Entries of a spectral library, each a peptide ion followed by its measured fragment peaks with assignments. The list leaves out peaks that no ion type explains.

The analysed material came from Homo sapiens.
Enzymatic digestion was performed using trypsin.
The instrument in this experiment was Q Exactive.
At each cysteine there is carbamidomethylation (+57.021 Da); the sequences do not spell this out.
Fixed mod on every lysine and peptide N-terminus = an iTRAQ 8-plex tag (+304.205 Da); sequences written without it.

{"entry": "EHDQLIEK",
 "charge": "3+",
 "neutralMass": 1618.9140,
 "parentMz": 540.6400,
 "mz": [110.072, 451.315, 407.702, 305.208, 343.673, 434.251, 102.055, 580.357, 286.159, 562.350, 101.071, 686.338, 693.442],
 "intensity": [999, 908, 505, 467, 353, 346, 221, 195, 186, 176, 167, 162, 121],
 "ann": ["imm. H", "y_1", "b_4(2+)", "cleaved tag", "b_3(2+)", "b_1", "imm. E", "y_2", "b_2(2+)", "y_2-H2O", "imm. Q", "b_3", "y_3"]}
P(correct): 90%